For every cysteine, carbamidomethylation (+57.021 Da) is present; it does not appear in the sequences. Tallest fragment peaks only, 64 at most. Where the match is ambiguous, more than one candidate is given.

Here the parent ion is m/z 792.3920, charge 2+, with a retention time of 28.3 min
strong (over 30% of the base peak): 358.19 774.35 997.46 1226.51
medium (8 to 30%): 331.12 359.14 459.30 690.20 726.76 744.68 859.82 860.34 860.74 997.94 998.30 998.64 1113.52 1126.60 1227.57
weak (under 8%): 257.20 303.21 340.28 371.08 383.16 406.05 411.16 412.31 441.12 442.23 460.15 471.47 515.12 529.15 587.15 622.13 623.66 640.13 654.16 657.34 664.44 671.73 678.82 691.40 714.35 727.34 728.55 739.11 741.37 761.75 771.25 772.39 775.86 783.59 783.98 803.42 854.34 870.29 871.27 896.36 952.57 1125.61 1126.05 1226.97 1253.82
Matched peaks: 358.19 = y4 | 657.34 = y7 | 714.35 = y8 | 997.46 = y11 | 1125.61 = y12 | 726.76 = y16^2 | 331.12 = b3 | 459.30 = b5 | 587.15 = b6 | 741.37 = b8 | 870.29 = b9 | 1113.52 = b12 | 1226.51 = b13 | 340.28 = y4-18 | 371.08 = b4-17 | 441.12 = b5-18 | 303.21 = a3 | 359.14 = y4 M+1 | 460.15 = b5 M+1
Sequence: MAQGAKPGEGGELPGGK (99%)
PTMs: none; Molecular formula: C66H110N20O23S; Calculated monoisotopic mass: 1582.7773 Da; Precursor error: -5.0 ppm; Protein: Glutamate synthase [NADH] (AB1Y20_018047, A0AB34JQM8); Taxon: Prymnesium parvum; Observed mass: 1582.769 Da; Residues the ladder does not order: A2-Q3, G4-A5, P7-G8, G11-E12, P14-K17

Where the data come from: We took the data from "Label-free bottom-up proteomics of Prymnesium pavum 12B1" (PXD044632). The biological material was derived from Prymnesium parvum. The sample: strain: 12B1; material: lyophilized cell pellet; extract: tryptic peptides (urea/SDS lysate). The digestion used trypsin. Fragmentation was carried out by CID, with Orbitrap Fusion as the instrument. Fragment masses are of low resolution, good to about 0.5 m/z.